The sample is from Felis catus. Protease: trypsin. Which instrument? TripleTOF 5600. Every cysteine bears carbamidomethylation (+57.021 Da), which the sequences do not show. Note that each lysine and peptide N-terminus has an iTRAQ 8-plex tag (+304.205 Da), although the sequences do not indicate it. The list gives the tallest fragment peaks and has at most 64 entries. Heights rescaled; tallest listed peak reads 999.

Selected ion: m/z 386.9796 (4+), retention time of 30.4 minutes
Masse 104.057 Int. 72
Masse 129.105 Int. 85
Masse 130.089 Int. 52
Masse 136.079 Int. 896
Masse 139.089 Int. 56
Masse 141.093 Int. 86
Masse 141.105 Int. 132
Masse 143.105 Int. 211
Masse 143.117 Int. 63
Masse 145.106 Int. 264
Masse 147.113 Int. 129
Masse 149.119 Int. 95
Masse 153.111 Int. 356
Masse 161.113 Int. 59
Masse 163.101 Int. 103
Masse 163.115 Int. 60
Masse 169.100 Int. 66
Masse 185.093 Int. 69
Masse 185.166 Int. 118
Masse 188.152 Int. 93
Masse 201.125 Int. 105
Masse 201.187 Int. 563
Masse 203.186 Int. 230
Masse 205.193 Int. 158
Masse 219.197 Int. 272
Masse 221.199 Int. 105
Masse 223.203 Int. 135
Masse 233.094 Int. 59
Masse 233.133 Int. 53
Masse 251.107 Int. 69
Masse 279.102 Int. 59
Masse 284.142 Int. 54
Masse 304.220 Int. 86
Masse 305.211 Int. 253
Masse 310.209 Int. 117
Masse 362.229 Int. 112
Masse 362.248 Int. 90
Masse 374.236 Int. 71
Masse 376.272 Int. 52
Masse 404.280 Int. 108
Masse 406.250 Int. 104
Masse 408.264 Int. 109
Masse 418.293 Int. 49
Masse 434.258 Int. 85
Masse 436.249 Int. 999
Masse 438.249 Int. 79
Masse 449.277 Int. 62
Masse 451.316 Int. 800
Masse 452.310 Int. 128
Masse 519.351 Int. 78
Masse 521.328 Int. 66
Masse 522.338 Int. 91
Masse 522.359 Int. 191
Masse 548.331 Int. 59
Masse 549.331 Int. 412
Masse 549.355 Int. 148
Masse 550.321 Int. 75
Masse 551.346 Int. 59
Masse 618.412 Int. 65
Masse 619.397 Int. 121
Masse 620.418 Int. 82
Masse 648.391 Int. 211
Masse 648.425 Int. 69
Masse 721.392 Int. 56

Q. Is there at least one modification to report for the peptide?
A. No, there is none to report.

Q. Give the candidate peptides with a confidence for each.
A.
#1 MLVYDPAK (prob. 98%)

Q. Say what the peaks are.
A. imm(Y) = 136.079, tag ion = 305.211, y3^2 = 310.209, a1 = 408.264, b1 = 436.249, y1 = 451.316, y2 = 522.359, b2 = 549.331, y3 = 619.397, a3 = 620.418, b3 = 648.391

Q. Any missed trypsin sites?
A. The peptide contains none.

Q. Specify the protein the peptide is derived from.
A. Protein kinase domain-containing protein (PPM1L, A0ABI7XY35), residues 299 to 306.

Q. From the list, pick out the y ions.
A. y1, y2 and y3.